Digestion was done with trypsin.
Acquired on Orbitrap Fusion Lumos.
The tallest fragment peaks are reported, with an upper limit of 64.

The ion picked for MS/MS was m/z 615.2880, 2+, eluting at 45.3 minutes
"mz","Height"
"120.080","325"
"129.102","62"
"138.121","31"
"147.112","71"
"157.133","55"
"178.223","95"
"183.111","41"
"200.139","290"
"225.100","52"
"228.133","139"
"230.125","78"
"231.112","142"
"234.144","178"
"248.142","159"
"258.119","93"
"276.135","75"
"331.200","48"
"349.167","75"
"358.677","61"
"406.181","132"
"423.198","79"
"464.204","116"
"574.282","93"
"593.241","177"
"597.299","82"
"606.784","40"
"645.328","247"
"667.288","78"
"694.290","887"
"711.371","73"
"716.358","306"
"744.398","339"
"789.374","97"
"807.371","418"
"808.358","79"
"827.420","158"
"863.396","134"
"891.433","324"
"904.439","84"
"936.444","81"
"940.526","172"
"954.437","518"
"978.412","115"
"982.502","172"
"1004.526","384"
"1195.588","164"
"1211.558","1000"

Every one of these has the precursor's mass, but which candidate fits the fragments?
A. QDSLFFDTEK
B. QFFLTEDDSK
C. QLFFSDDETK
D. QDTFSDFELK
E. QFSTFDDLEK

(B)

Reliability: 0.99
Ion assignments: 147.112: y1 | 234.144: y2 | 349.167: y3 | 464.204: y4 | 593.241: y5 | 694.290: y6 | 807.371: y7 | 954.437: y8 | 276.135: b2 | 423.198: b3 | 129.102: y1-H2O | 789.374: y7-H2O | 936.444: y8-H2O | 258.119: b2-H2O | 406.181: b3-NH3 | 863.396: b7-H2O | 978.412: b8-H2O | 248.142: a2 | 606.784: parent-NH3^2+ | 120.080: immonium F